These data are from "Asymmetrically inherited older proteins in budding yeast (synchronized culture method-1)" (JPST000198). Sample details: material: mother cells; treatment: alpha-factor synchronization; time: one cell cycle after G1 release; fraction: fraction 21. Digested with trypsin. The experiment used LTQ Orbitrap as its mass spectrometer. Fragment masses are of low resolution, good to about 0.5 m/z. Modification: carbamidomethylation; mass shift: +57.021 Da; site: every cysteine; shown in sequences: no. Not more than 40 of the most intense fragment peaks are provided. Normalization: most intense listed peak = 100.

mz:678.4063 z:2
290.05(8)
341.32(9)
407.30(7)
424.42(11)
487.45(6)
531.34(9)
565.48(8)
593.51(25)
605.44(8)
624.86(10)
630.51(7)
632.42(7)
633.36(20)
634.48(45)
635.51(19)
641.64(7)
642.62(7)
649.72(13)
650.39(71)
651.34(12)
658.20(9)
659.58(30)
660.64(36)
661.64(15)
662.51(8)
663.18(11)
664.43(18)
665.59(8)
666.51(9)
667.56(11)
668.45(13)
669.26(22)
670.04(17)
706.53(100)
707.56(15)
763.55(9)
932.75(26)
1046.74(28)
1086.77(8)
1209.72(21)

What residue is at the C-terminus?
Lysine (K).

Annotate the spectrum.
407.30 = y_3-NH3, 424.42 = y_3, 565.48 = a_5, 593.51 = b_5, 605.44 = b_10^2+, 632.42 = y_5-H2O, 633.36 = y_5-NH3, 650.39 = y_5, 651.34 = y_5 iso1, 669.26 = p-H2O^2+, 706.53 = b_6, 707.56 = b_6 iso1, 763.55 = y_6, 932.75 = b_8, 1046.74 = b_9, 1086.77 = y_9, 1209.72 = b_10

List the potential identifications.
RIPIIIPENYK, 0.99

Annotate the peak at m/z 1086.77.
m/z 1086.77: y_9, the last 9 residues (PIIIPENYK), charge 1+.

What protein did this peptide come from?
AP-3 complex subunit delta (APL5, Q08951), residues 415 to 425.

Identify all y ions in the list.
y3, y5, y6 and y9.